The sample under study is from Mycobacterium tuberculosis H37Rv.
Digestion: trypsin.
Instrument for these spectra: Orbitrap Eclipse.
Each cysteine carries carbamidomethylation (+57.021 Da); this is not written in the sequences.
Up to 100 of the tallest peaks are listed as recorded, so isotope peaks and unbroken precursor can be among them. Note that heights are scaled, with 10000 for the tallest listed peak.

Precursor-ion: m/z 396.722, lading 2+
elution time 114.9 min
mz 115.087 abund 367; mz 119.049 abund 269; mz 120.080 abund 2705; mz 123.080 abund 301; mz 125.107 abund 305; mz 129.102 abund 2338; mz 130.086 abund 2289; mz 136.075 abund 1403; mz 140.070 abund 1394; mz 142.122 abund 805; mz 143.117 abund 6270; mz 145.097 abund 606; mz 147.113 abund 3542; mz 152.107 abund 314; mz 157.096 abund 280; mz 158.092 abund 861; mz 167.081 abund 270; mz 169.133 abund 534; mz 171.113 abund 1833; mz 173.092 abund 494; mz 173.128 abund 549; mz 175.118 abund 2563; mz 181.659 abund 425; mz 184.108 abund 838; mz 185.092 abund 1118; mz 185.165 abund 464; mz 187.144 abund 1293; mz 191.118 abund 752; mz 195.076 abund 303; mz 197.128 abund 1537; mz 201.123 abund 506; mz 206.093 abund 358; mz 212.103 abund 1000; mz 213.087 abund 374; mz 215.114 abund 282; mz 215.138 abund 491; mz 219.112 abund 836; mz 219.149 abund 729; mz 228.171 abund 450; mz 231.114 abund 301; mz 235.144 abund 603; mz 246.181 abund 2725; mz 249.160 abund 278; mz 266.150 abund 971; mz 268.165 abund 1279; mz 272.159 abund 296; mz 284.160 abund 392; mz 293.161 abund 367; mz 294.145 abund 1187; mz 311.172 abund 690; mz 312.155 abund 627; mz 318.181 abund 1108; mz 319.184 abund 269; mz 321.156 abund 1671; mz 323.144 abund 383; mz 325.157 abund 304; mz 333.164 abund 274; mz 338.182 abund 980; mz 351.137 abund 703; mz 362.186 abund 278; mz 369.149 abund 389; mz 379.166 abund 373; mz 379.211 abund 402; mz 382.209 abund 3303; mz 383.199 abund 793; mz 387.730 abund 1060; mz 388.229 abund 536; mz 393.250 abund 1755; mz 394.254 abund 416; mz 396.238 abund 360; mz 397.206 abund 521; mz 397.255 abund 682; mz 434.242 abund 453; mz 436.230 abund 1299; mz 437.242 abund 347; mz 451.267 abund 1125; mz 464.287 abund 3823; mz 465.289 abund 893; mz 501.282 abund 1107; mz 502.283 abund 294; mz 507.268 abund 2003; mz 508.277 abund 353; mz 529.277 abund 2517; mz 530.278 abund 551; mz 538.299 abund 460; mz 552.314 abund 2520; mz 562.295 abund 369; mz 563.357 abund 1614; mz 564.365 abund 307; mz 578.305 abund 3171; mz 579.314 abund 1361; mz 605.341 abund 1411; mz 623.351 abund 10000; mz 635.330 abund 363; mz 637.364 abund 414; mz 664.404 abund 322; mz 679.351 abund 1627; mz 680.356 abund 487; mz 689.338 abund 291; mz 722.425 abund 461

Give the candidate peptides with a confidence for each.
LTAAGFGR
Est. probability: 0.99

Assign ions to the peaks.
120.080 → immonium F
158.092 → y1-17
175.118 → y1
187.144 → a2
197.128 → b2-18
215.114 → y2-17
215.138 → b2
268.165 → b3-18
362.186 → y3-17
379.211 → y3
436.230 → y4
507.268 → y5
578.305 → y6
679.351 → y7
680.356 → y7 M+1